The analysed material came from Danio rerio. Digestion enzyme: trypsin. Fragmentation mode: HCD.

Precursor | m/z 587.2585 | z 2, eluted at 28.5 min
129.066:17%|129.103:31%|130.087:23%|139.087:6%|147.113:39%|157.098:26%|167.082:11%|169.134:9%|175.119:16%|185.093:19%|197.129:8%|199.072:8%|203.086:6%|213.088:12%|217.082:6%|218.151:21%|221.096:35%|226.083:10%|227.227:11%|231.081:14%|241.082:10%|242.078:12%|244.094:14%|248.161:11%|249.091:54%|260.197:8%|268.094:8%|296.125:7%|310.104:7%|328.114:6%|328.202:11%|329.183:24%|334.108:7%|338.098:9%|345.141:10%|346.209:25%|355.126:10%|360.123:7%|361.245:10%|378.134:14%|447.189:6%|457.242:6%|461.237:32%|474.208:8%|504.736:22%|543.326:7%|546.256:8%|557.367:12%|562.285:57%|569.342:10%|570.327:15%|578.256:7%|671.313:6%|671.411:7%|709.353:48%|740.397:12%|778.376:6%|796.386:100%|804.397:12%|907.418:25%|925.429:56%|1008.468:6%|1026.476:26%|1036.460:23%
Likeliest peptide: M(ox)TESFTDQAK (0.99)
Monoisotopic mass: 1172.5020 Da; Precursor error: +0.4 ppm; Explained intensity: 66%; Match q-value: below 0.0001; Precursor neutral mass: 1172.502 Da
Fragment assignments:
* 129.103 = y1-18
* 130.087 = y1-17
* 147.113 = y1
* 185.093 = b2-64
* 199.072 = internal-ES-18
* 217.082 = internal-ES
* 218.151 = y2
* 221.096 = a2
* 231.081 = b2-18
* 244.094 = internal-DQ
* 249.091 = b2
* 329.183 = y3-17
* 345.141 = internal-TDQ
* 346.209 = y3
* 360.123 = b3-18
* 378.134 = b3
* 461.237 = y4
* 504.736 = y9-18(2+)
* 562.285 = y5
* 578.256 = p-18(2+)
* 709.353 = y6
* 778.376 = y7-18
* 796.386 = y7
* 907.418 = y8-18
* 925.429 = y8
* 1008.468 = y9-18
* 1026.476 = y9